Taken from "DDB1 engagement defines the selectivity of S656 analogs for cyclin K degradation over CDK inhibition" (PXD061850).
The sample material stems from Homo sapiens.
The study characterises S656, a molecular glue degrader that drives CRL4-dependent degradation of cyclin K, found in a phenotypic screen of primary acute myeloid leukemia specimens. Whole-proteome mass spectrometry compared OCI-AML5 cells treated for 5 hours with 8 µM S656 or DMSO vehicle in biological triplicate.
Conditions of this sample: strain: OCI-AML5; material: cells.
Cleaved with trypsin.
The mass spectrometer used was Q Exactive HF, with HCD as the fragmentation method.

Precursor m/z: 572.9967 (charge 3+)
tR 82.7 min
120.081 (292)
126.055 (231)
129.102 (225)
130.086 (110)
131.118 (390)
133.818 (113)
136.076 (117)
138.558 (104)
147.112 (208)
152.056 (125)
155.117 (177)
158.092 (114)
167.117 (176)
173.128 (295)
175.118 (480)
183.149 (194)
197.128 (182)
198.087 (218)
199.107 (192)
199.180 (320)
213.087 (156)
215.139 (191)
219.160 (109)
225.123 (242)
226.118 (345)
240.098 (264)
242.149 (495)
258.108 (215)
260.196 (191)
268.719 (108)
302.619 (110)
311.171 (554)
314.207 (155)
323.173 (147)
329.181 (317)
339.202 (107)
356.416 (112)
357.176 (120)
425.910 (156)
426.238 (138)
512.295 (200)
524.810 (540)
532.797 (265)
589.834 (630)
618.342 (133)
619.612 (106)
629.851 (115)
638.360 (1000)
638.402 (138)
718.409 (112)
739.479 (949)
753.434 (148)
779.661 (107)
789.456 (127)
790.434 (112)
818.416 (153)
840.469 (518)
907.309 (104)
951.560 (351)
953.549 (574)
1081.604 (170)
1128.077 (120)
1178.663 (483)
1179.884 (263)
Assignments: 158.092 y1-NH3, 175.118 y1, 225.123 b2-NH3, 242.149 b2, 311.171 b3-H2O, 323.173 internal PPQ, 329.181 b3, 339.202 internal PQL, 512.295 y4, 532.797 y9-NH3 2+, 589.834 y10 2+, 629.851 y11-NH3 2+, 638.360 y11 2+, 753.434 y6, 840.469 y7, 953.549 y8, 1081.604 y9, 1178.663 y10
Rank 1: IQSIPPQLSQLHSLR
Confidence: 0.99
Precursor error: +0.0 ppm | Explained intensity: 41% | Cleavages seen: 10 of 14 | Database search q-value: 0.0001 | Protein: Leucine-rich repeat-containing protein 58 (LRRC58, Q96CX6) | Position in protein: 201-215 | Precursor neutral mass: 1715.968 Da | Order not shown by the fragments: I1-Q2, Q10-L11, H12-L14